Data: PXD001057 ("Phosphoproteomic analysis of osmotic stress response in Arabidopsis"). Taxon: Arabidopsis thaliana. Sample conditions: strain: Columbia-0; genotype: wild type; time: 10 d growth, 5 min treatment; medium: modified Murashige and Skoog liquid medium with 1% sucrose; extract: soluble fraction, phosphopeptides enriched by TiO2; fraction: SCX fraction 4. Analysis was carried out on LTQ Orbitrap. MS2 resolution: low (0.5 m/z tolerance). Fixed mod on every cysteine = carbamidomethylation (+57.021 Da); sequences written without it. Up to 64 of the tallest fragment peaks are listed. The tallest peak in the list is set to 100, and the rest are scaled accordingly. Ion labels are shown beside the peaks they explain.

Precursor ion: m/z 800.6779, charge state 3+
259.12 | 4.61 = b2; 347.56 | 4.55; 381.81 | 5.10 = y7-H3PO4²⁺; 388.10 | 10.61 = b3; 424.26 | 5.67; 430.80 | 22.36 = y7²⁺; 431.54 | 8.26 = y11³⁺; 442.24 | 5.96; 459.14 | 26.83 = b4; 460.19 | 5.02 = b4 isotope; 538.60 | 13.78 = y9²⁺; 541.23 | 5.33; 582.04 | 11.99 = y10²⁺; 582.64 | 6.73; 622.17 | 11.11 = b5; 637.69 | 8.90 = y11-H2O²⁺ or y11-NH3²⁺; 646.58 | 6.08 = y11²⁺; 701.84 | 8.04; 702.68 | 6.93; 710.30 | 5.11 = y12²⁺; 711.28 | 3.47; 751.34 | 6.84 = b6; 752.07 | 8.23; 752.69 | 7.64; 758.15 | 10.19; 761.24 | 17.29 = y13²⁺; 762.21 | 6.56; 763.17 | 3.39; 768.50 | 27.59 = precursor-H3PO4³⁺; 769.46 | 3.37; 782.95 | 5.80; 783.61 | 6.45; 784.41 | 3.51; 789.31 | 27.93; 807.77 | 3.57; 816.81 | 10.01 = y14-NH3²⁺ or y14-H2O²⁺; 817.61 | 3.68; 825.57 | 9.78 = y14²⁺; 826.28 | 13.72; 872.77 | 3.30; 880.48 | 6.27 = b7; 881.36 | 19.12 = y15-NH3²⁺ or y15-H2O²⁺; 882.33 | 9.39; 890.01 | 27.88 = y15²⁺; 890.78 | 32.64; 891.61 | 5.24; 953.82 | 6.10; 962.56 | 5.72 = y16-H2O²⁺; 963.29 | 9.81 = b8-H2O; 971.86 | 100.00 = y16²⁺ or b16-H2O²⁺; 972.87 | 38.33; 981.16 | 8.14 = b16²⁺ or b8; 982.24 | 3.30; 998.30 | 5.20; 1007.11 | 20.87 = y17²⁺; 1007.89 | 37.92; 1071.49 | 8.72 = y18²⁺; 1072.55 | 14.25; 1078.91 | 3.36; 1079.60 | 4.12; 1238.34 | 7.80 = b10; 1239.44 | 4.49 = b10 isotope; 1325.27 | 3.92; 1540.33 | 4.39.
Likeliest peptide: [Acetyl]-SEEAYEETQESSQS[Phospho]PRPVPK
Estimated confidence: 95%
Mods: acetylation on the N-terminus and phosphorylation on S14 | Bond coverage: 11 of 19 | Organism: Arabidopsis thaliana | Order not shown by the fragments: S1-E2, S12-Q13, S14-K20